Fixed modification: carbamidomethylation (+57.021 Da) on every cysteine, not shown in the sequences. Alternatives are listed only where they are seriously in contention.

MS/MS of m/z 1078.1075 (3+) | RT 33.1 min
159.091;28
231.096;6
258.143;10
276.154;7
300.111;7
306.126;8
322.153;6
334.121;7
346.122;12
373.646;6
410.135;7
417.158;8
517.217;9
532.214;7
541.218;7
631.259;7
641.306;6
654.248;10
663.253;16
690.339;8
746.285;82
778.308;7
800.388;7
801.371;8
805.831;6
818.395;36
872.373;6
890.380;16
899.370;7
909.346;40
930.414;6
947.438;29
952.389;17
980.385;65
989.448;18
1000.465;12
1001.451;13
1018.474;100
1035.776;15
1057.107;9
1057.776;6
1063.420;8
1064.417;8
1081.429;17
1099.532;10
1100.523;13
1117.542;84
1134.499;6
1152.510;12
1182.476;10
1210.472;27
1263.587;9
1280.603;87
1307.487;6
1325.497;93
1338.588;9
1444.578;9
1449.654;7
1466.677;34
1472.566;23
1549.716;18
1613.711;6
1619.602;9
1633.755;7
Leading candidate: CRAENDYATEDFM[Oxidation]M[Oxidation]WYVAEQREEEK (confidence 99%)
PTMs: oxidation on M13 and oxidation on M14; Molecular formula: C136H198N36O50S3; Mass error: -6.6 ppm; Explained intensity: 89%; Cleavages seen: 18 of 24; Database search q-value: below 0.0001; Source protein: Ferritin (Fjoh_0690, A5FM49); Observed mass: 3231.301 Da
Peak annotations:
y2: 276.154
y5: 690.339
y6: 818.395
y7: 947.438
y8: 1018.474
y9: 1117.542
y10: 1280.603
y11: 1466.677
y12: 1613.711
b4: 517.217
b5: 631.259
b6: 746.285
b6++: 373.646
b7: 909.346
b8: 980.385
b9: 1081.429
b9++: 541.218
b10: 1210.472
b11: 1325.497
b11++: 663.253
b12: 1472.566
b13: 1619.602
y2-H2O: 258.143
y6-H2O: 800.388
y6-NH3: 801.371
y7-NH3: 930.414
y8-H2O: 1000.465
y8-NH3: 1001.451
y9-H2O: 1099.532
y9-NH3: 1100.523
y10-NH3: 1263.587
y11-NH3: 1449.654
y12-CH4SO: 1549.716
y13-NH3++: 872.373
b2-NH3: 300.111
b9-H2O: 1063.420
b9-H2O++: 532.214
b11-H2O: 1307.487
b11-H2O++: 654.248
a8: 952.389
a10: 1182.476
a12: 1444.578
int. TE: 231.096
int. M[Oxidation]W-CO: 306.126
int. M[Oxidation]W: 334.121
int. TED: 346.122
int. DFM[Oxidation]: 410.135
int. ATED: 417.158
Imm-W: 159.091
b9-H2O iso1: 1064.417

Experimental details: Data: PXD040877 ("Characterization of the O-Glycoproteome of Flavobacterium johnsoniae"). The sample was prepared from Flavobacterium johnsoniae UW101. The study characterises the O-glycoproteome of the gliding Bacteroidota bacterium Flavobacterium johnsoniae, identifying glycosylation sites and the major glycan structure. Cells were fractionated into membrane (cell envelope), soluble and culture fluid fractions. Each fraction was separated by SDS-PAGE into 12 bands and analysed. Conditions of this sample: strain: UW101; material: soluble fraction; extract: SDS-PAGE gel bands, trypsin digest. The proteins underwent trypsin digestion. Mass spectrometer used: Orbitrap Fusion Lumos.